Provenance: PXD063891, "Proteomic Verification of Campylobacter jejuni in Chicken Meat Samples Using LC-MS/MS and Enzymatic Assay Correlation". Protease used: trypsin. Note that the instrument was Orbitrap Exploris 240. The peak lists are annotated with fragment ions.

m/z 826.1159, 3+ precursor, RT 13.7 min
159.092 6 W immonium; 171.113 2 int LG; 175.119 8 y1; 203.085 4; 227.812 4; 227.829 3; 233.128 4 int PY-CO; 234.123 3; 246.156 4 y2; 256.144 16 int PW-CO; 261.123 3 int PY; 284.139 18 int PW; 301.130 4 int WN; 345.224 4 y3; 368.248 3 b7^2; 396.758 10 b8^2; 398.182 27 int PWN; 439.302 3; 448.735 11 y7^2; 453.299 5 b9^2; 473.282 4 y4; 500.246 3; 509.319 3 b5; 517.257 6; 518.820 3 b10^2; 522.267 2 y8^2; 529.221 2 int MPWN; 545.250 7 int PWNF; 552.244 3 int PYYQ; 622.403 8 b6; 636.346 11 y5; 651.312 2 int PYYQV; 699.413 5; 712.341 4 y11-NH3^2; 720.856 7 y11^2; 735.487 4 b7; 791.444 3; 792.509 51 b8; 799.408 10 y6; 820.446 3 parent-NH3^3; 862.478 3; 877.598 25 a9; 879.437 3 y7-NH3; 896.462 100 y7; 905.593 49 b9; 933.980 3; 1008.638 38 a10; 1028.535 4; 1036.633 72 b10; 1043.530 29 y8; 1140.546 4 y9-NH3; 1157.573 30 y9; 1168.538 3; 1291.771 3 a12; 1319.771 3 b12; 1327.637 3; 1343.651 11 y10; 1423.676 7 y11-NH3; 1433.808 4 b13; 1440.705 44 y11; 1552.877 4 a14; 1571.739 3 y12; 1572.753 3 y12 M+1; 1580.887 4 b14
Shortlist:
  RPVGVLLGIMPWNFPYYQVAR (70%)
  RPVGVILGIMPWNFPYYQVAR (30%)
These differ only by I and L, which have the same mass.